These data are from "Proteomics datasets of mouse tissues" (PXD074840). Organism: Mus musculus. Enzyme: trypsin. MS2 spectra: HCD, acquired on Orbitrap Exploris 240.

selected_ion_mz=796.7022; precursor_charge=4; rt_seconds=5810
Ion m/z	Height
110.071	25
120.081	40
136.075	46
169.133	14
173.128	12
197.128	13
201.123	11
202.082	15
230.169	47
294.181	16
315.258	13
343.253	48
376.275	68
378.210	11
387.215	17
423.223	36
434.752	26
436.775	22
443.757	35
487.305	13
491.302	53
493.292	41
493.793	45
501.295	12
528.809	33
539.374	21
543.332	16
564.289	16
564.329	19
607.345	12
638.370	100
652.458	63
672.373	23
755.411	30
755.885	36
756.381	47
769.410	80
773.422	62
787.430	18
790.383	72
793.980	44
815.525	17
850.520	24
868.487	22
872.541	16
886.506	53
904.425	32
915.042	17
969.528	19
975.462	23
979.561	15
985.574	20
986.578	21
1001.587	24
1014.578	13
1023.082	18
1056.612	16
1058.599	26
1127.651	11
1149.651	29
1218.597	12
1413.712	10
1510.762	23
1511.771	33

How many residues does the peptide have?
The peptide is 22 residues long.

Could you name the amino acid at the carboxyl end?
Lysine, written K.

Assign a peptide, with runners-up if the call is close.
(tmt)-IPVLYGEVEK(tmt)LEESAVTVMFDK(tmt), 0.99

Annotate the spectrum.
{"120.081": "imm(F)", "136.075": "imm(Y)", "169.133": "int PV-CO", "173.128": "int VT-CO", "197.128": "int PV", "201.123": "int VT", "230.169": "intact tag", "315.258": "a1", "343.253": "b1", "376.275": "y1", "487.305": "int EK(tmt)", "491.302": "y2", "539.374": "b3", "638.370": "y3", "652.458": "b4", "769.410": "y4", "793.980": "b10(2+)", "815.525": "b5", "850.520": "b11(2+)", "868.487": "y5", "872.541": "b6", "915.042": "b12(2+)", "969.528": "y6", "979.561": "b13(2+)", "1001.587": "b7", "1023.082": "b14(2+)", "1058.599": "b15(2+)", "1149.651": "b17-H2O(2+)"}